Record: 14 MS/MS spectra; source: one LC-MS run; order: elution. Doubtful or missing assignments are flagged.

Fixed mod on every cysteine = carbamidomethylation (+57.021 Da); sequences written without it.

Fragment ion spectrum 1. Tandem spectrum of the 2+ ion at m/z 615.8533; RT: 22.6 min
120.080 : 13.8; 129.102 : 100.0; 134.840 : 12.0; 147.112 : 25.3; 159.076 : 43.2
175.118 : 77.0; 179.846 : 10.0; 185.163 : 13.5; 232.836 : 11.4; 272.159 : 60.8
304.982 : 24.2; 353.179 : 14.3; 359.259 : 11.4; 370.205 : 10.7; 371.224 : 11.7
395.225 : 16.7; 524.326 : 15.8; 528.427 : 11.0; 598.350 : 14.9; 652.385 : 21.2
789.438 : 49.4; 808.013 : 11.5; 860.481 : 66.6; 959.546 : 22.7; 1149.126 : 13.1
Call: SALVAHQVIHR
P(correct): 0.99
Matched peaks: b2 = 159.076, y1 = 175.118, b3 = 272.159, b4 = 371.224, y6²⁺ = 395.225, y4 = 524.326, y5 = 652.385, y6 = 789.438, y7 = 860.481, y8 = 959.546

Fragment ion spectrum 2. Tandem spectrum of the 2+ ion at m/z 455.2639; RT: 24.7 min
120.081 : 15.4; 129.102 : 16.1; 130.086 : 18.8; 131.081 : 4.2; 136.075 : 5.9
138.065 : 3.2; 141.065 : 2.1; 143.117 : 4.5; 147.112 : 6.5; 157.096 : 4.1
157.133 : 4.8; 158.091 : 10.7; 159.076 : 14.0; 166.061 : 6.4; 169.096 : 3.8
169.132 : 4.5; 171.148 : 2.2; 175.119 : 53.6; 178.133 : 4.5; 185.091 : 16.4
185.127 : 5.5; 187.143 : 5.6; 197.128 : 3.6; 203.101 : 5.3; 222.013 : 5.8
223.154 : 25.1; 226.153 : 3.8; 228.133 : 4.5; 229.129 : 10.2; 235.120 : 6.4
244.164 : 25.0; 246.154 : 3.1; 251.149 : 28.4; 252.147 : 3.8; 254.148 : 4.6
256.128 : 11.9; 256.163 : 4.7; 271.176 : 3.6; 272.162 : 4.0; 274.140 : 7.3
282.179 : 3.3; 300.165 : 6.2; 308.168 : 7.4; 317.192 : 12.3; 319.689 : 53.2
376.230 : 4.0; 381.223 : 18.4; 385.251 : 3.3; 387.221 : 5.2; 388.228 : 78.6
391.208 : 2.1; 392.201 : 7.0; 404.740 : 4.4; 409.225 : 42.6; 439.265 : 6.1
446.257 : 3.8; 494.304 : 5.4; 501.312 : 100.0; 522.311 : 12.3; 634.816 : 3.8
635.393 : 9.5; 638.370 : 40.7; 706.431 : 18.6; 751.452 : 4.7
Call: TGLHLAAAR
P(correct): 0.99
Matched peaks: a2 = 131.081, b2-H2O = 141.065, int(LA-CO) = 157.133, y1-NH3 = 158.091, b2 = 159.076, y1 = 175.119, int(LA) = 185.127, int(LH-CO) = 223.154, y2-NH3 = 229.129, a3 = 244.164, y2 = 246.154, int(LH) = 251.149, b3-H2O = 254.148, int(LAA) = 256.163, b3 = 272.162, y3-NH3 = 300.165, int(GLH) = 308.168, y3 = 317.192, y6²⁺ = 319.689, y7²⁺ = 376.230, y4 = 388.228, b4-H2O = 391.208, y8²⁺ = 404.740, precursor-H2O²⁺ = 446.257, y5 = 501.312, y6 = 638.370, y7 = 751.452

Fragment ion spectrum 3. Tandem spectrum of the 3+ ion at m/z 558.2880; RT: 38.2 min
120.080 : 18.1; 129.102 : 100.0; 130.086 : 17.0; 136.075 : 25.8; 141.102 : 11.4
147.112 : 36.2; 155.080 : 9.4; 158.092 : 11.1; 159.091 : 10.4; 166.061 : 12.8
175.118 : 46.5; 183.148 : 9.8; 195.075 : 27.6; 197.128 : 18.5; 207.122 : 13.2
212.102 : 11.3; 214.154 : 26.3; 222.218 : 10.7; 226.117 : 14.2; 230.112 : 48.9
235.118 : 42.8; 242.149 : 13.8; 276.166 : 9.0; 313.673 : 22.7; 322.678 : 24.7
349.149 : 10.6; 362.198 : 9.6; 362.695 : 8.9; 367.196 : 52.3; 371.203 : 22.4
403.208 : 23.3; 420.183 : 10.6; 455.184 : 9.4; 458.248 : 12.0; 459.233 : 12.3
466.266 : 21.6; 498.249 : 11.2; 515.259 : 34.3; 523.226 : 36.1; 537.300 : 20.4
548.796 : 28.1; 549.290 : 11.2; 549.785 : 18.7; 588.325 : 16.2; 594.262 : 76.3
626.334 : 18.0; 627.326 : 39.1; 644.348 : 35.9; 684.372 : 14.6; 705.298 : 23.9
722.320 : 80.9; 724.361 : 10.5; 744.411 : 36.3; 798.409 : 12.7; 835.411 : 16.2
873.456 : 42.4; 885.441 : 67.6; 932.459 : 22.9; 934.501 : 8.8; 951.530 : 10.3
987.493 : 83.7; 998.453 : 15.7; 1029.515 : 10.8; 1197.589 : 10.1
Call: QLPHPAPPLQASCTR
P(correct): 0.99
Matched peaks: y1-NH3 = 158.092, y1 = 175.118, int(PH-CO) = 207.122, a2 = 214.154, int(PH) = 235.118, b2 = 242.149, y2 = 276.166, b6-H2O²⁺ = 313.673, b6²⁺ = 322.678, b7-H2O²⁺ = 362.198, b7-NH3²⁺ = 362.695, b7²⁺ = 371.203, int(PHPA) = 403.208, b4-H2O = 458.248, b4-NH3 = 459.233, y9²⁺ = 515.259, y4 = 523.226, y5 = 594.262, b6-H2O = 626.334, b6-NH3 = 627.326, b6 = 644.348, y6-NH3 = 705.298, y6 = 722.320, y7 = 835.411, y8 = 932.459, b9-NH3 = 934.501, b9 = 951.530, y9 = 1029.515, y11 = 1197.589

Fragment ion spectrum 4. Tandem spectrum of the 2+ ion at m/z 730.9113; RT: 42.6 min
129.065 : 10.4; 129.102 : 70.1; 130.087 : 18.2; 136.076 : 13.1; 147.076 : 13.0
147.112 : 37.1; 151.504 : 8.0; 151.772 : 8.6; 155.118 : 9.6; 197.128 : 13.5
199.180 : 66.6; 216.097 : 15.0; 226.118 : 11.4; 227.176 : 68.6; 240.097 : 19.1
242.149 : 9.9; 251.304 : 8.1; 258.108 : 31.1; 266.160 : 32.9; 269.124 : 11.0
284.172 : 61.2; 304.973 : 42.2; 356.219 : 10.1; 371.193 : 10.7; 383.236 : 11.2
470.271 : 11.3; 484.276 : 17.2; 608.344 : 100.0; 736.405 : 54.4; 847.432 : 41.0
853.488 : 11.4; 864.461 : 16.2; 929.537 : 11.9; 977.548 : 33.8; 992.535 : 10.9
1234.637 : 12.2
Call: LLEQLQGAPGAVHK
P(correct): 0.99
Matched peaks: int(GA) = 129.065, y1-H2O = 129.102, y1-NH3 = 130.087, y1 = 147.112, a2 = 199.180, int(GAP) = 226.118, b2 = 227.176, int(EQ-H2O) = 240.097, int(QL) = 242.149, int(EQ) = 258.108, y2-H2O = 266.160, y2 = 284.172, b3 = 356.219, int(LEQ) = 371.193, y3 = 383.236, b4 = 484.276, y6 = 608.344, y8 = 736.405, y9-NH3 = 847.432, b8 = 853.488, y9 = 864.461, y10 = 977.548, y12 = 1234.637

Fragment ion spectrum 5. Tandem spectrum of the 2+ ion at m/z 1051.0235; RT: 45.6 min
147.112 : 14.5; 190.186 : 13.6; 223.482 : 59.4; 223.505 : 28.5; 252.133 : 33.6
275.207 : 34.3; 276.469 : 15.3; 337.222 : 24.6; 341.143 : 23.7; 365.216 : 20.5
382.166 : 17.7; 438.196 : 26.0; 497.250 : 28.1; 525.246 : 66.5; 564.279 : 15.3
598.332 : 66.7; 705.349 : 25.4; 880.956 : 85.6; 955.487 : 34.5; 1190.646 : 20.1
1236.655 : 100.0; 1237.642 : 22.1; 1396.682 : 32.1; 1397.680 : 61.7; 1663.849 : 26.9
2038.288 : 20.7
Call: (pyro)-QQTPPGLCPLAGNSVHADKK
P(correct): 0.90
Matched peaks: y1 = 147.112, int(PPG) = 252.133, y2 = 275.207, b3 = 341.143, int(PPGL) = 365.216, b4 = 438.196, int(PPGLC) = 525.246, y5 = 598.332, b7 = 705.349, y17²⁺ = 880.956, y9 = 955.487, y12 = 1236.655, y13 = 1396.682, y16 = 1663.849

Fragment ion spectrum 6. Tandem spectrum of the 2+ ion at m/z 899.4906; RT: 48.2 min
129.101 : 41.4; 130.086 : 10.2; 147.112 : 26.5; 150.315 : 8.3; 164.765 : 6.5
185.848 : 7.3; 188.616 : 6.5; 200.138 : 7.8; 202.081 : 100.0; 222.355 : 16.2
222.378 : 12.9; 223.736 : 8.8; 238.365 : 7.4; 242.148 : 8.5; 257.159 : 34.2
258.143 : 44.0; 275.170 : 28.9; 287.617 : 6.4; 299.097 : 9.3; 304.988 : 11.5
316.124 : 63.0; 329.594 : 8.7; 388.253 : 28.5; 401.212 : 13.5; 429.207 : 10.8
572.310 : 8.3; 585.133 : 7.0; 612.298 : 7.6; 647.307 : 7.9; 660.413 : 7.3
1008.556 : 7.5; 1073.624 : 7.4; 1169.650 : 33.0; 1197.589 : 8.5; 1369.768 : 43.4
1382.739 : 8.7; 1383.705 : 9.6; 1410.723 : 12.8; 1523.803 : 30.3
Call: SNNISISERPVNVLQK
P(correct): 0.90
Matched peaks: y1-H2O = 129.101, y1-NH3 = 130.086, y1 = 147.112, b2 = 202.081, int(LQ) = 242.148, y2-H2O = 257.159, y2-NH3 = 258.143, y2 = 275.170, b3-NH3 = 299.097, b3 = 316.124, y3 = 388.253, a4 = 401.212, b4 = 429.207, b6-NH3 = 612.298, y10 = 1169.650, y12 = 1369.768, b13 = 1410.723, b14 = 1523.803

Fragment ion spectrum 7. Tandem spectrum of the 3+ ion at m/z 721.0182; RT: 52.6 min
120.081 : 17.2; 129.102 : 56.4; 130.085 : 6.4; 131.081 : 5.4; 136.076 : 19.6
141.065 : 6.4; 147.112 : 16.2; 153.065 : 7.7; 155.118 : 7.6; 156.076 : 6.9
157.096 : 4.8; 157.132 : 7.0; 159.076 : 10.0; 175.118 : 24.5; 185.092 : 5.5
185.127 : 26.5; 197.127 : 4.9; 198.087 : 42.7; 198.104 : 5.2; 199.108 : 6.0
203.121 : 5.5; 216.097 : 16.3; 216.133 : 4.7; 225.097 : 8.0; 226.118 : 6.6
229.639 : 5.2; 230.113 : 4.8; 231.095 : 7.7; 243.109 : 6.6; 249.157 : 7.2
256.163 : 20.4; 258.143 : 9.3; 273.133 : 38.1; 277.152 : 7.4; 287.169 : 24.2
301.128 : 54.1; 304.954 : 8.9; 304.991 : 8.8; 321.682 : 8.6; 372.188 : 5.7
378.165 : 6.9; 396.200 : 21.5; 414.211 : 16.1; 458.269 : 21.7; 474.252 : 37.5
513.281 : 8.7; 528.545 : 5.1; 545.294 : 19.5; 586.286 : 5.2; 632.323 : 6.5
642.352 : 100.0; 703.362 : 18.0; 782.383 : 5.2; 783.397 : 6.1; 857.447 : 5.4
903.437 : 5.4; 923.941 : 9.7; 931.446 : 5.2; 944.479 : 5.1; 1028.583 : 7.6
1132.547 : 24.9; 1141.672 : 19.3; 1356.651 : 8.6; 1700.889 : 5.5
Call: ASGVTEFLSHSTSSQPSPVSR
P(correct): 0.99
Matched peaks: Imm-F = 120.081, a2 = 131.081, b2-H2O = 141.065, b2 = 159.076, y1 = 175.118, b3-H2O = 198.087, b3 = 216.097, y4²⁺ = 229.639, int(GVT) = 258.143, y6²⁺ = 321.682, int(TEF) = 378.165, y4 = 458.269, y5 = 545.294, y6 = 642.352, y8 = 857.447, y17²⁺ = 923.941, y9 = 944.479, y11 = 1132.547, y13 = 1356.651
Likely co-fragmented peptide: HYIVLLASAPTEK, 2+, precursor 721.40. Ions: y1 = 147.112, b2 = 301.128, b3 = 414.211, y4 = 474.252, b4 = 513.281, y6 = 632.323, y7 = 703.362, y11 = 1141.672

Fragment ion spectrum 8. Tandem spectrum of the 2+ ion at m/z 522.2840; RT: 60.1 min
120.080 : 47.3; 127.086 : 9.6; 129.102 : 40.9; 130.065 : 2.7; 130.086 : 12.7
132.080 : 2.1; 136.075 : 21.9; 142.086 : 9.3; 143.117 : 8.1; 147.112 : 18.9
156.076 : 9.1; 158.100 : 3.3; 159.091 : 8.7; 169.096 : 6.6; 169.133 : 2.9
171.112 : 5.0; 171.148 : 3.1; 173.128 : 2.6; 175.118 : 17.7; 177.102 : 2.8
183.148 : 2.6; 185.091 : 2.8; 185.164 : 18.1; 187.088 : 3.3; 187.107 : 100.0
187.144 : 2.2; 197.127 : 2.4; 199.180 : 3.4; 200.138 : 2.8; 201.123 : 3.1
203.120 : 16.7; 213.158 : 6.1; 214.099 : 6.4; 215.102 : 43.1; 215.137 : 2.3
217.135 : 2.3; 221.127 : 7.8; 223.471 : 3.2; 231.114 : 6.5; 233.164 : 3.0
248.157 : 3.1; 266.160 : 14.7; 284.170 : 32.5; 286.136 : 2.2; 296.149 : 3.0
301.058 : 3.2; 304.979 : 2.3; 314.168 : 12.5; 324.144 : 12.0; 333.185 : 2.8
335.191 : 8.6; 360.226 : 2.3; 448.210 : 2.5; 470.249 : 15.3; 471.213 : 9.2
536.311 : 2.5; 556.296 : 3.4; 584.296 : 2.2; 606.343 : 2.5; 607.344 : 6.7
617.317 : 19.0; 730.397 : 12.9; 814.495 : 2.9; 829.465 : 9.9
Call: DVVIFWHK
P(correct): 0.99
Matched peaks: Imm-F = 120.080, y1-H2O = 129.102, y1-NH3 = 130.086, y1 = 147.112, Imm-W = 159.091, int(VI-CO) = 185.164, a2 = 187.107, int(VI) = 213.158, b2 = 215.102, y2-H2O = 266.160, y2 = 284.170, int(WH-CO) = 296.149, b3 = 314.168, int(WH) = 324.144, int(VIF) = 360.226, y3 = 470.249, int(FWH) = 471.213, int(IFWH) = 584.296, y4 = 617.317, y5 = 730.397, y6 = 829.465

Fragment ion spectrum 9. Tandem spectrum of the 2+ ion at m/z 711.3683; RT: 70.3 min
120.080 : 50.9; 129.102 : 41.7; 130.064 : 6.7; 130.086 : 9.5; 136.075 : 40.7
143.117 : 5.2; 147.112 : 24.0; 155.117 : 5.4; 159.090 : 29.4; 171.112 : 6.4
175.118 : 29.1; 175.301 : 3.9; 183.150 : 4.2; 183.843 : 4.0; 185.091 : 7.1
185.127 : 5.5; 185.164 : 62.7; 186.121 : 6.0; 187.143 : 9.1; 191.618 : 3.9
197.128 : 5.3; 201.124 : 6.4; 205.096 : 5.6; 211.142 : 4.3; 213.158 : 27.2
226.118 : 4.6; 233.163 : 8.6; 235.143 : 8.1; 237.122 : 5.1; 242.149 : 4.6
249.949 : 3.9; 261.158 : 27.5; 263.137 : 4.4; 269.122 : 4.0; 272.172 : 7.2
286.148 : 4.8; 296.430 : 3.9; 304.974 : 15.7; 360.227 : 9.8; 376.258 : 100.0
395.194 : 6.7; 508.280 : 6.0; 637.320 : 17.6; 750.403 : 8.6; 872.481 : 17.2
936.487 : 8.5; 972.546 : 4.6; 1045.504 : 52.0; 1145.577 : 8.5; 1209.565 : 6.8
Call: LVDSAWLEIM(ox)TK
P(correct): 0.99
Matched peaks: y1-H2O = 129.102, y1-NH3 = 130.086, y1 = 147.112, Imm-W = 159.090, a2 = 185.164, b2 = 213.158, y3 = 395.194, y4 = 508.280, y5 = 637.320, y6 = 750.403, y7-CH4SO = 872.481, y7 = 936.487, y10-CH4SO = 1145.577, y10 = 1209.565

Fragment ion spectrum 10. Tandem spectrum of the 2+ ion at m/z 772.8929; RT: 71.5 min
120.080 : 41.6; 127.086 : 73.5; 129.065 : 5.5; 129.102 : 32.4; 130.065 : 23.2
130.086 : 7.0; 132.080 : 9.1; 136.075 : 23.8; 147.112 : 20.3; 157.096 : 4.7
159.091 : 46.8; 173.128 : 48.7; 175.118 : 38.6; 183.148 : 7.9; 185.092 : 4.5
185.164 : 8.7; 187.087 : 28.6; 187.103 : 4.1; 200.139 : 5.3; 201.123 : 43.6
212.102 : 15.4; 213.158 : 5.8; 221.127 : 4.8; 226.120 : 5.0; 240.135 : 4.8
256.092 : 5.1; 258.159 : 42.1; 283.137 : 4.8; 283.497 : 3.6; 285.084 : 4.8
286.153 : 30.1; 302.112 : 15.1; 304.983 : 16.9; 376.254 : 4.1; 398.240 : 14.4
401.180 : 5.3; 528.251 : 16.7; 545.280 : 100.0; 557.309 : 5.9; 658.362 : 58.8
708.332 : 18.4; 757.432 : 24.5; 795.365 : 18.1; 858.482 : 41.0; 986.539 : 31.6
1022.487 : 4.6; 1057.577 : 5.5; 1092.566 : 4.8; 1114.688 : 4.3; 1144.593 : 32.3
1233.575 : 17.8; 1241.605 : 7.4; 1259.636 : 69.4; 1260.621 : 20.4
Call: VWDGTQTVLPSWR
P(correct): 0.99
Matched peaks: int(PS-CO) = 157.096, Imm-W = 159.091, int(TV-CO) = 173.128, y1 = 175.118, int(PS) = 185.092, int(VL-CO) = 185.164, int(TV) = 201.123, int(VL) = 213.158, a2 = 258.159, b2 = 286.153, int(WD) = 302.112, b3 = 401.180, y4-NH3 = 528.251, y4 = 545.280, y5 = 658.362, y6 = 757.432, y7 = 858.482, y8 = 986.539, y10 = 1144.593, y11-H2O = 1241.605, y11 = 1259.636

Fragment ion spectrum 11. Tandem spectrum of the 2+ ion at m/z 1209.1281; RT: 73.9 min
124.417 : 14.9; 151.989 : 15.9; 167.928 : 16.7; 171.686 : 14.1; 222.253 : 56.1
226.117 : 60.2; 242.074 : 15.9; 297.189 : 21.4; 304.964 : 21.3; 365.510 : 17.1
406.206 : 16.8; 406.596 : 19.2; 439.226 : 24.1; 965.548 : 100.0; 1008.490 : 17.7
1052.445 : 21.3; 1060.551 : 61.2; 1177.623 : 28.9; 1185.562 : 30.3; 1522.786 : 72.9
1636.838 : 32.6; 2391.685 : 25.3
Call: QTPQVNINPFTPDPVLLHSSGR
P(correct): 0.60
Matched peaks: y4 = 406.206, int(PQVN) = 439.226, y9 = 965.548, y11 = 1177.623, y14 = 1522.786, y15 = 1636.838

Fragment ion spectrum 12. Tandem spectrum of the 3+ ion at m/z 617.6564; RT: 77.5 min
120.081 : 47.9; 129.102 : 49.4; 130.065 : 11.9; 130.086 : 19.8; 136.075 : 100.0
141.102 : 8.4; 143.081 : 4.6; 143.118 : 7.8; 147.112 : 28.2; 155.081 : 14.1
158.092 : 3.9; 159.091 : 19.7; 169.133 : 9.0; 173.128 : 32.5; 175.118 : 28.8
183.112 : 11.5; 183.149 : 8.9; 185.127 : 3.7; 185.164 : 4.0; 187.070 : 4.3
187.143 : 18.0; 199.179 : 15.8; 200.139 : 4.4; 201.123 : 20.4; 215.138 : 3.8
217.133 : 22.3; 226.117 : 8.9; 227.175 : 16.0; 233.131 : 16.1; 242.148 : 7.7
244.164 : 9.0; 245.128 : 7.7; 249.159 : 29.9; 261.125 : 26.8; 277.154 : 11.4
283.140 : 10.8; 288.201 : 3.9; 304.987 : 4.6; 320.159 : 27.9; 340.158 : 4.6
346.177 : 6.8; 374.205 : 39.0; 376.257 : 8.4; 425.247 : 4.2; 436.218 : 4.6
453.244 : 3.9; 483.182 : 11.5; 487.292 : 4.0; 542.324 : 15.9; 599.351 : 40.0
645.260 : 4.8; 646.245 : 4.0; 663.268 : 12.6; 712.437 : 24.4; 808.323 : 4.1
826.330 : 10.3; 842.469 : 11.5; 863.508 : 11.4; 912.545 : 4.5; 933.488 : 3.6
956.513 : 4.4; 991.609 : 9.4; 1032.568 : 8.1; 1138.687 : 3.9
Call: QQQDYYLSILGPANIK
P(correct): 0.90
Matched peaks: y1-H2O = 129.102, y1-NH3 = 130.086, Imm-Y = 136.075, y1 = 147.112, int(GPA) = 226.117, int(PAN) = 283.140, int(GPAN) = 340.158, b4-NH3 = 483.182, y5 = 542.324, y6 = 599.351, b5-H2O = 645.260, b5-NH3 = 646.245, b5 = 663.268, y7 = 712.437, b6-H2O = 808.323, b6 = 826.330, y9 = 912.545

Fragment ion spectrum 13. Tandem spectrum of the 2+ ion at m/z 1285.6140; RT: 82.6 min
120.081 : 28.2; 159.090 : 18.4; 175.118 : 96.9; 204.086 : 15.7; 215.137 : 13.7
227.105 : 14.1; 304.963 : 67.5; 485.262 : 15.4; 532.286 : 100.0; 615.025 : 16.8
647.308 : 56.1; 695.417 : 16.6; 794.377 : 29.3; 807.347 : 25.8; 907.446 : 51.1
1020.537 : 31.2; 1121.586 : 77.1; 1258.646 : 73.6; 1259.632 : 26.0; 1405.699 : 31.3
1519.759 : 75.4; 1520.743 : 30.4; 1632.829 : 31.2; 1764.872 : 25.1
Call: FSDSLQEMINFHTILFDQTQR
P(correct): 0.99
Matched peaks: Imm-F = 120.081, y1 = 175.118, int(TI) = 215.137, y4 = 532.286, y5 = 647.308, y6 = 794.377, b7 = 807.347, y7 = 907.446, y8 = 1020.537, y9 = 1121.586, y10 = 1258.646, y11 = 1405.699, y12 = 1519.759, y13 = 1632.829

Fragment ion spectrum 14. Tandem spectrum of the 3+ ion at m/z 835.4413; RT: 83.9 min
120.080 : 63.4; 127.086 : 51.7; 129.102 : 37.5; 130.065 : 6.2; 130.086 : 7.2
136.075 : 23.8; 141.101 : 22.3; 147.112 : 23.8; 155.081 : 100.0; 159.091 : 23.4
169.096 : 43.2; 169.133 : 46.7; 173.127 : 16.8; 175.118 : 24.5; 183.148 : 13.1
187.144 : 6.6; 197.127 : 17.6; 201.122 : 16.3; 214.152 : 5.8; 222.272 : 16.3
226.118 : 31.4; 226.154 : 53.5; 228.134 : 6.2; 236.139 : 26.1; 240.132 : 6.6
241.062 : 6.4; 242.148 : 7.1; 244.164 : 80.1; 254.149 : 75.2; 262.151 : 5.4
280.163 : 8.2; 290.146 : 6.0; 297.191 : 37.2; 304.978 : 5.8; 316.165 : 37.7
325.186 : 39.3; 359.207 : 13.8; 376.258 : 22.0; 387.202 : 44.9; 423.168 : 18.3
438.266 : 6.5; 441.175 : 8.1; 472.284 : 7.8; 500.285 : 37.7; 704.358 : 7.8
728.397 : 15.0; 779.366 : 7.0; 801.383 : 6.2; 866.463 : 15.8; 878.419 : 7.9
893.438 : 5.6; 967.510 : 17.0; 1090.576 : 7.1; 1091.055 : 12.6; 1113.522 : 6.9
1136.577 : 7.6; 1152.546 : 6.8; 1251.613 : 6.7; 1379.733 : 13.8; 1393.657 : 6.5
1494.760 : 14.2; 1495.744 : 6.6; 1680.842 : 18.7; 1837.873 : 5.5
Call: GPVAPAFALWDGELLTHSGLEVPK
P(correct): 0.90
Matched peaks: Imm-F = 120.080, a2 = 127.086, y1-H2O = 129.102, y1-NH3 = 130.086, int(AP-CO) = 141.101, y1 = 147.112, b2 = 155.081, Imm-W = 159.091, int(AP) = 169.096, int(PV-CO) = 169.133, int(PV) = 197.127, a3 = 226.154, b3-H2O = 236.139, int(APA) = 240.132, y2 = 244.164, b3 = 254.149, int(AFA) = 290.146, a4 = 297.191, int(PAF) = 316.165, b4 = 325.186, int(APAF) = 387.202, y4 = 472.284, int(PAFAL) = 500.285, y8 = 866.463, y9 = 967.510, y20²⁺ = 1090.576, y13 = 1379.733, y14 = 1494.760, y15 = 1680.842

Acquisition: Organism: Mus musculus. Sample details: material: male germ cells; fraction: fraction 4. The enzyme used for digestion was trypsin. Recorded with HCD fragmentation (instrument: Q Exactive HF).